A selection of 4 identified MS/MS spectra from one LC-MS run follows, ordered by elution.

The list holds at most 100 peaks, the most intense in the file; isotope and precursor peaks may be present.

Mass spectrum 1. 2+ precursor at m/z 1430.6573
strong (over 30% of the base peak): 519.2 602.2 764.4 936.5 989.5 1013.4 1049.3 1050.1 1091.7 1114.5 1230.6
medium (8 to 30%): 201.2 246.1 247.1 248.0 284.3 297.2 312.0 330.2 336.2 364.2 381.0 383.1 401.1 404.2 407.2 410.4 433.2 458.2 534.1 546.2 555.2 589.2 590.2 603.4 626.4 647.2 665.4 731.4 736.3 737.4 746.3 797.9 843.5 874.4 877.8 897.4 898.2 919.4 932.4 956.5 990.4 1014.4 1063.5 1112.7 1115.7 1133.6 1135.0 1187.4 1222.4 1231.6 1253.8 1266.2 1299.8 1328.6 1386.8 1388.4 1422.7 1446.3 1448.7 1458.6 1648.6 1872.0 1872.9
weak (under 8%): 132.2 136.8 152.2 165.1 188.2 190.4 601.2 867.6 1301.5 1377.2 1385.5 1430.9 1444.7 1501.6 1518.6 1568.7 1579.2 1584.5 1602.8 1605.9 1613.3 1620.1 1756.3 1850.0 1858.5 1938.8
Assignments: b2 (201.2), y2 (246.1), b3-H2O (312.0), b3 (330.2), b4-H2O (383.1), b4 (401.1), y4 (404.2), b6 (601.2), y6 (602.2), y6 isotope (603.4), y7 (731.4), a7 (736.3), b7-H2O (746.3), b7 (764.4), b8-H2O (843.5), y19²⁺ (936.5), y9 (956.5), b10 (989.5), b10 isotope (990.4), y10 (1013.4), y10 isotope (1014.4), y22²⁺ (1049.3), y11 (1114.5), y11 isotope (1115.7), y25²⁺ (1230.6), y26²⁺ (1266.2), y13 (1299.8), b14-H2O (1385.5), y14 (1386.8), y16-H2O (1568.7), y19 (1872.0), y19 isotope (1872.9)
Plausible peptides:
  VTEAPCYPGAPSTEASGQTGPQEPTSARA [0.90]

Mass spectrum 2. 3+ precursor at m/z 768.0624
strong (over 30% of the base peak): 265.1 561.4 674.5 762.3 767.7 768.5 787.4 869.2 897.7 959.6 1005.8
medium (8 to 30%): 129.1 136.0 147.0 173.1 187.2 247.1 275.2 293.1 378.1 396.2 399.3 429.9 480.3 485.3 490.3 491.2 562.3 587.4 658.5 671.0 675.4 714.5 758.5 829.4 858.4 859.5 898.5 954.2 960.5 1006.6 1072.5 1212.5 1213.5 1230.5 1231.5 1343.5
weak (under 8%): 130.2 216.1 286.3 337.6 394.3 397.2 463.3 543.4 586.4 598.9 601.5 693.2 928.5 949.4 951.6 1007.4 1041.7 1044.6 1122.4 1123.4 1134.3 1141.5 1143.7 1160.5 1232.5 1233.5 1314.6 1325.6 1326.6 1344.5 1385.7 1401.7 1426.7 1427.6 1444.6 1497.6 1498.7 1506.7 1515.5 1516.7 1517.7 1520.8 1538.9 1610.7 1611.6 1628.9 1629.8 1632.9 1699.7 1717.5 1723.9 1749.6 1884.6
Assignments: y1-H2O (129.1), imm(Y) (136.0), y1 (147.0), a2 (265.1), y2 (275.2), b2 (293.1), y6²⁺ (337.6), b3-H2O (378.1), y7²⁺ (394.3), b3 (396.2), y8²⁺ (429.9), y9²⁺ (480.3), y4 (490.3), y5-H2O (543.4), y5 (561.4), y5 isotope (562.3), y17³⁺ (598.9), y19³⁺ (671.0), y6 (674.5), y6 isotope (675.4), b14²⁺ (758.5), precursor-H2O³⁺ (762.3), y7 (787.4), y8 (858.4), y8 isotope (859.5), y16²⁺ (869.2), y17²⁺ (897.7), y18²⁺ (954.2), y9 (959.6), y9 isotope (960.5), y19²⁺ (1005.8), b10-H2O (1141.5), y11 (1143.7), b11-H2O (1212.5), b11-H2O isotope (1213.5), b11 (1230.5), b11 isotope (1231.5), b12 (1343.5), b12 isotope (1344.5), y13 (1401.7), b13-H2O (1426.7), b13 (1444.6), b14-H2O (1497.6), b14-H2O isotope (1498.7), b14 (1515.5), b14 isotope (1516.7), y14 (1538.9)
Plausible peptides:
  EYCLGPTHEEAITALIASQKK [0.90]

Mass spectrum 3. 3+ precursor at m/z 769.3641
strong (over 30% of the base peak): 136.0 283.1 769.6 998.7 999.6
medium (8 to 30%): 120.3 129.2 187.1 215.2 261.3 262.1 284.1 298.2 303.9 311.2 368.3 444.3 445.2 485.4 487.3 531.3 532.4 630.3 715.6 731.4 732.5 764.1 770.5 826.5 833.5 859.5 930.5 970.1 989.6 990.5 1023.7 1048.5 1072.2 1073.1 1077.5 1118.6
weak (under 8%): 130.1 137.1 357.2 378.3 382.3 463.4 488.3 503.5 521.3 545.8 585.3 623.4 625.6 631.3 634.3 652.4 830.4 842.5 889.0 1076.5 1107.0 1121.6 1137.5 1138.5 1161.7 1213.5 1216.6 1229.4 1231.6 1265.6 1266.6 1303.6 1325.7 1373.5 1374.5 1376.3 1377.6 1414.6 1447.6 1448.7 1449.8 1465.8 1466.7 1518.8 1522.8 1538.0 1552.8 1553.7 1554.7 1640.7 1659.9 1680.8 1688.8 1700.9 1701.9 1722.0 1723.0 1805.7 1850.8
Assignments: imm(F) (120.3), y1-H2O (129.2), imm(Y) (136.0), a2 (283.1), b2 (311.2), b3 (368.3), y4 (444.3), y4 isotope (445.2), y5 (531.3), y5 isotope (532.4), y6 (630.3), y12²⁺ (634.3), y7 (731.4), y7 isotope (732.5), y15²⁺ (826.5), y8-NH3 (842.5), y8 (859.5), y9 (930.5), y18²⁺ (970.1), y19-H2O²⁺ (989.6), y19²⁺ (998.7), y20²⁺ (1072.2), y10 (1077.5), b13 (1447.6)
Plausible peptides:
  YFGGTEDRLSCFAQTVSPAEK [0.90]

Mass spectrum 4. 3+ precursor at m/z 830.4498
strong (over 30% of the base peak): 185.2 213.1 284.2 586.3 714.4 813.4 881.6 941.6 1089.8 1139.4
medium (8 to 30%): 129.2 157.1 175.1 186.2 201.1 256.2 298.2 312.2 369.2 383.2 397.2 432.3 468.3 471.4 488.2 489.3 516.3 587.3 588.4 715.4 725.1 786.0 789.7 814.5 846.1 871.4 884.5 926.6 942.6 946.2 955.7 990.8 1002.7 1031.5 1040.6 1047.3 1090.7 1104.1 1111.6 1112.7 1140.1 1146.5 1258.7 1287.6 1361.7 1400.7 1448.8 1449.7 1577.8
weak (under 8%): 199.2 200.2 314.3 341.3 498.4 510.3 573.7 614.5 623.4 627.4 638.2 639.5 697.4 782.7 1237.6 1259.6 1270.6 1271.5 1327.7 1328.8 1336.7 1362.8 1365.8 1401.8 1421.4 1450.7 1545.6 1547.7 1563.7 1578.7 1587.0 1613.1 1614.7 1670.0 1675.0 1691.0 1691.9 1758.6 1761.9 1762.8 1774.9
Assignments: y1-H2O (157.1), y1 (175.1), a2 (185.2), b2 (213.1), a3 (284.2), b3 (312.2), y3 (432.3), b5-H2O (468.3), y8²⁺ (471.4), y13²⁺ (725.1), y14²⁺ (789.7), y15²⁺ (846.1), y16²⁺ (881.6), y7 (884.5), y8 (941.6), y8 isotope (942.6), y17²⁺ (946.2), y18²⁺ (1002.7), y9 (1040.6), y20²⁺ (1089.8), y10 (1111.6), y10 isotope (1112.7), y21²⁺ (1139.4), y11 (1258.7), y11 isotope (1259.6), y12 (1361.7), y12 isotope (1362.8), y13 (1448.8), y14 (1577.8), y14 isotope (1578.7), y15 (1691.0), y16 (1761.9)
Plausible peptides:
  LVVSSLEALESCFAVGPIIEKER [0.90]

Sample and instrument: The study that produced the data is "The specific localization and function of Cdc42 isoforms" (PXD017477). The sample is from Homo sapiens. Sample details: strain: HEK; material: cell lysate; extract: GFP-Trap immunoprecipitation, on-bead trypsin/LysC digest; time: 2 days after transfection. The proteins underwent trypsin digestion. Which instrument and fragmentation? Orbitrap Fusion and HCD. The fragment scans are low resolution (about ±0.5 m/z).